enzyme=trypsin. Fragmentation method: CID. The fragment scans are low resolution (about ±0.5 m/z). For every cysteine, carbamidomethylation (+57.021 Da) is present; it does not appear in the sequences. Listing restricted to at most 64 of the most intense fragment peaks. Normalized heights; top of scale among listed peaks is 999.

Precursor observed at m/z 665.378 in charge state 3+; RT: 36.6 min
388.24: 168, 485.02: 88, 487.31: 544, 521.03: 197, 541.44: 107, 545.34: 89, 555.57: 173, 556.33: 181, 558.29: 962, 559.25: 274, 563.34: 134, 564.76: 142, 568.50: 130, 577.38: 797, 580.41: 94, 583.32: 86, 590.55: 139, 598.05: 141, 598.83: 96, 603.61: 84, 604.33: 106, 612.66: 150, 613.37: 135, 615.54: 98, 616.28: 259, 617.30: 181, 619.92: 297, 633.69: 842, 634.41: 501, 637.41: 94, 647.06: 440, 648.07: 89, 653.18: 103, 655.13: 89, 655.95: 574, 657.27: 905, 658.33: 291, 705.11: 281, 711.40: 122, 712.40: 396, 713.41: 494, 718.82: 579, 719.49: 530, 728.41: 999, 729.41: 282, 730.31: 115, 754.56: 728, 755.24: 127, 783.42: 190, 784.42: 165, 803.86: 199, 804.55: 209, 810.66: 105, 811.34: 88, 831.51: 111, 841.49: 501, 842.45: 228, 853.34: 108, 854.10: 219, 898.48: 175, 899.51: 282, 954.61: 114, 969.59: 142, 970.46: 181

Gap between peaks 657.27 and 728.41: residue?
The interval measures 71.14 and matches alanine (A), residue mass 71.04.

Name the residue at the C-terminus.
Arginine, written R.

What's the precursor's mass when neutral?
In daltons, 1993.112, from (m/z − 1.00728) × 3.

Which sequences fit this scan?
TGGRPNKEEALLAVAVVNR (almost certain)

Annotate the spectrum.
388.24 -> y3, 487.31 -> y4, 521.03 -> b10++, 558.29 -> y5, 559.25 -> y5 M+1, 577.38 -> b11++, 583.32 -> b6, 633.69 -> b12++, 657.27 -> y6, 658.33 -> y6 M+1, 711.40 -> b7, 718.82 -> b14++, 728.41 -> y7, 729.41 -> y7 M+1, 754.56 -> b15++, 841.49 -> y8, 842.45 -> y8 M+1, 954.61 -> y9

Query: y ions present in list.
y3, y4, y5, y6, y7, y8 and y9.

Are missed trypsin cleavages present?
Missed after K7; count 1.